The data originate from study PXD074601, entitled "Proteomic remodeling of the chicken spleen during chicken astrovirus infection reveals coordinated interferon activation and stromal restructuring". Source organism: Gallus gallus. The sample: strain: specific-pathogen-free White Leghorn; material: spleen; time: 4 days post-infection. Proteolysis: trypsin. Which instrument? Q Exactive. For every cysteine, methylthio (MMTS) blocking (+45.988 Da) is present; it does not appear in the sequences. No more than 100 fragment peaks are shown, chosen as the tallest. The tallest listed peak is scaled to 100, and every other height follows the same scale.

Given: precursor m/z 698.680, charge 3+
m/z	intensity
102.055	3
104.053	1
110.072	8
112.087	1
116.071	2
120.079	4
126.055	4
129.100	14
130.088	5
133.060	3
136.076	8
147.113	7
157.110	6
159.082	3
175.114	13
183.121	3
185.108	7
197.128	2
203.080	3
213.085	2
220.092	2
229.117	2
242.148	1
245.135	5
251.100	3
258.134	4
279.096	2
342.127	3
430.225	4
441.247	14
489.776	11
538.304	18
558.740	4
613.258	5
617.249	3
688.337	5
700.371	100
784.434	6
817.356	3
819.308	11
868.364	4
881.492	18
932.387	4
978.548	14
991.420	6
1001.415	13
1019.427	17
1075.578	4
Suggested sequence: SDSREDEISPPPPMNPVVK [high]
Chemical formula: C89H144N24O32S; Calculated monoisotopic mass: 2093.0099 Da; Share of listed intensity explained: 39%; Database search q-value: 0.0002; Taxon: Gallus gallus; Neutral mass: 2093.018 Da; Order not fixed by the main ion series: S1-E7, P13-V18
Ions assigned: {"102.06": "E immonium", "104.05": "M immonium", "112.09": "R-NH3 immonium", "130.09": "y1-NH3", "147.11": "y1", "441.25": "y8^2", "489.78": "y9^2", "538.30": "y10^2", "558.74": "b10^2", "784.43": "y7", "819.31": "b7", "881.49": "y8", "932.39": "b8", "978.55": "y9", "1001.42": "b9-H2O", "1019.43": "b9", "1075.58": "y10"}